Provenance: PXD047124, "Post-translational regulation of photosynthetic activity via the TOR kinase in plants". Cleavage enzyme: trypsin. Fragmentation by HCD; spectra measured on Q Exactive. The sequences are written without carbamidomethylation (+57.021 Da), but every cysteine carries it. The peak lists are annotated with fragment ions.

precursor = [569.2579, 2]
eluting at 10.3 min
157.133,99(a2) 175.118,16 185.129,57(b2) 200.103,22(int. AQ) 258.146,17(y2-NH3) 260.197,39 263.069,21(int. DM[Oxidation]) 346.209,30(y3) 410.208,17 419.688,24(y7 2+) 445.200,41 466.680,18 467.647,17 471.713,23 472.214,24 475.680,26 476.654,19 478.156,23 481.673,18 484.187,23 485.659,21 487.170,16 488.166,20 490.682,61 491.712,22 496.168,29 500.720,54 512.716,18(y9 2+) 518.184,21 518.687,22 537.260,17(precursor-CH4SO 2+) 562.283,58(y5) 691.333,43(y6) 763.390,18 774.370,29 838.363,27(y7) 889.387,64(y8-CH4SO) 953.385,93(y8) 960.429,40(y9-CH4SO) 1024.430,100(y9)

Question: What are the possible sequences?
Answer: IADM[Oxidation]ESEAQK
Estimated confidence: 99%

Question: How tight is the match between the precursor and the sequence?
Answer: Referenced to the computed m/z of 569.2583, the error is -0.6 ppm.

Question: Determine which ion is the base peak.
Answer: The m/z 1024.430 peak is y9, meaning the last 9 residues (ADMESEAQK), charge 1+.